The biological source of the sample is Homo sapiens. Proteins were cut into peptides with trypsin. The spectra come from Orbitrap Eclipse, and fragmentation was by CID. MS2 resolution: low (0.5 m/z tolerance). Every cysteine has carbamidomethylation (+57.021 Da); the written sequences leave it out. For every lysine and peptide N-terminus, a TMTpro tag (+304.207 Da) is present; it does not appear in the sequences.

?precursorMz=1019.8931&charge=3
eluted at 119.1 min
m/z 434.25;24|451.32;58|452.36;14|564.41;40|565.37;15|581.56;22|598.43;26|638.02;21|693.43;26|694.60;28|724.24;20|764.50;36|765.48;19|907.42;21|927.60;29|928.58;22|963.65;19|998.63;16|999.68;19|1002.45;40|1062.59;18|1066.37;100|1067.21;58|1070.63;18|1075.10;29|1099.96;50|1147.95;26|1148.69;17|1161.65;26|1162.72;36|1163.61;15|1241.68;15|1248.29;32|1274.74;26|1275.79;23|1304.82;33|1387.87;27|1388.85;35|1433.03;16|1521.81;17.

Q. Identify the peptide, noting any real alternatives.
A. EPGLFDVVIINDSLDQAYAELK
Certainty: near certain
Close rivals: -

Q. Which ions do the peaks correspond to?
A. 451.32 y1 | 564.41 y2 | 693.43 y3 | 764.50 y4 | 927.60 y5 | 998.63 y6 | 1241.68 y8 | 434.25 b1 | 963.65 b6 | 1062.59 b7 | 1161.65 b8 | 581.56 b8++ | 1274.74 b9 | 638.02 b9++ | 1387.87 b10 | 694.60 b10++ | 1066.37 b17++ | 1147.95 b18++ | 452.36 y1 isotope | 565.37 y2 isotope | 765.48 y4 isotope | 1275.79 b9 isotope

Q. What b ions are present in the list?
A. b1, b6, b7, b8, b9, b10, b17 and b18.

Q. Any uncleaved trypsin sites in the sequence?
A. No, none.